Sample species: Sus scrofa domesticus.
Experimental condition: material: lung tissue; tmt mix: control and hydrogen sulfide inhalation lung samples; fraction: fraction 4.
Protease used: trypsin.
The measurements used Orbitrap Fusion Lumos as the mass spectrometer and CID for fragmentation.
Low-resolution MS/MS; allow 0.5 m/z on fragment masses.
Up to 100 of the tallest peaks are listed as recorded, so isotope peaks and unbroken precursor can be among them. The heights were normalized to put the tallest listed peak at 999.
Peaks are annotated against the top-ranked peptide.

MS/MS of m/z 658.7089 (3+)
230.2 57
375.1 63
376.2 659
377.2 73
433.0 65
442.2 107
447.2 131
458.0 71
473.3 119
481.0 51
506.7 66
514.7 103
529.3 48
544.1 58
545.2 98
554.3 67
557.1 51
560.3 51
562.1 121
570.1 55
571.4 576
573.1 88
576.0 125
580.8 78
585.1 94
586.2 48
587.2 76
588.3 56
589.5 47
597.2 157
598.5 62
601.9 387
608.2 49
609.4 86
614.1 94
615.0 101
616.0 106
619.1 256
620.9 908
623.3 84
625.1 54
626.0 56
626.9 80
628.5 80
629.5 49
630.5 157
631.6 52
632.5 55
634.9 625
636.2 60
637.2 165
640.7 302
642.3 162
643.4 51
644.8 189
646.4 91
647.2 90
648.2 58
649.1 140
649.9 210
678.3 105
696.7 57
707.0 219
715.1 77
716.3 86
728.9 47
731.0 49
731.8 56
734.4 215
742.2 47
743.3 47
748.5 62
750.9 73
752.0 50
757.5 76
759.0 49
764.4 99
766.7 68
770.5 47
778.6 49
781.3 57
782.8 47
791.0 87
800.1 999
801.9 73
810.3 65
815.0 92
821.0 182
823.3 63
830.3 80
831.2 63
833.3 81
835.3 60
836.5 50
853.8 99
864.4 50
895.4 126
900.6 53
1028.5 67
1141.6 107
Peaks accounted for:
376.2,y1 +K(+229.16)
447.2,y2 +A
619.1,y4 +GN(+0.98)
734.4,y5 +D
833.3,y6 +V
442.2,b2 +(+229.16)-LV
642.3,b4 +SI
770.5,b6 +GA
1028.5,b8 +EE
514.7,b8^2+
1141.6,b9 +I
571.4,b9^2+
620.9,b10^2+ +V
678.3,b11^2+ +D
707.0,b12^2+ +G
764.4,b13^2+ +N(+0.98)
800.1,b14^2+ +A
545.2,y3-17
716.3,y5-18
791.0,b14-18^2+
562.1,y3 or b9-18^2+
377.2,y1 isotope
643.4,b4 isotope
Putative peptide: (+229.16)-LVSIGAEEIVDGN(+0.98)AK(+229.16) [very high]
Modified residues: a TMT 6/10/11-plex tag on the N-terminus, deamidation on N13 and a TMT 6/10/11-plex tag on K15
Elemental formula: C81[13C]8H150N18[15N]2O29
Precursor mass error: -1.9 ppm
Explained intensity: 43%
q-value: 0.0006
Taxon: Sus scrofa
Neutral mass: 1973.105 Da
Order not fixed by the main ion series: L1-V2, S3-I4, G5-A6